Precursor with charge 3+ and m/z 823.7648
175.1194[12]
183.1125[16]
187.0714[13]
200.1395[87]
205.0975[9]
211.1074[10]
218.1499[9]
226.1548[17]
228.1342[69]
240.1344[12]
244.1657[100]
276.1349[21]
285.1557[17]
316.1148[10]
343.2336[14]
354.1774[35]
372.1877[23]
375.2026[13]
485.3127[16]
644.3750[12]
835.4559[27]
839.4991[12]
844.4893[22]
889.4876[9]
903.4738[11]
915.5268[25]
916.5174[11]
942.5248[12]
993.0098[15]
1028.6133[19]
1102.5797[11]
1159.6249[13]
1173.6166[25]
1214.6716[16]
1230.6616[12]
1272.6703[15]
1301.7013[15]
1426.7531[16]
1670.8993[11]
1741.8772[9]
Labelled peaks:
y2 244.1657
y3 343.2336
y10 1159.6249
y11 1230.6616
y12 1301.7013
y16^2 835.4559
y19^2 993.0098
b2 228.1342
b3 285.1557
b4 372.1877
y2-18 226.1548
b2-17 211.1074
b4-18 354.1774
a2 200.1395
internal GE 187.0714
internal GEE 316.1148
Candidates, best first:
  NLGSIGEEPASLAAFNHAIAYVPK, 90%
Mods: none
Chemical formula: C112H173N29O34
Theoretical neutral mass: 2468.2700 Da
Error: +1.1 ppm
Backbone bonds with an ion: 10 of 23
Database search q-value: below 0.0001
From protein: Conserved domain protein (MXAN_1193, Q1DD21)
Order taken from the database: N1-L2, G6-E8, P9-L12, F15-Y21, P23-K24

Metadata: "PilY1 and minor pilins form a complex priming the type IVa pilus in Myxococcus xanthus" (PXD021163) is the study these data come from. Organism of origin: Myxococcus xanthus DK 1622. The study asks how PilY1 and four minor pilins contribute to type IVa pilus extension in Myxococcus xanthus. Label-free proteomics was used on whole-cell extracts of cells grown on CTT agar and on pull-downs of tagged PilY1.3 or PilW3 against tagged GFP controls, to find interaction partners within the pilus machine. The sample: strain: DK1622 derivative. Proteins were digested with trypsin. The instrument used was Q Exactive.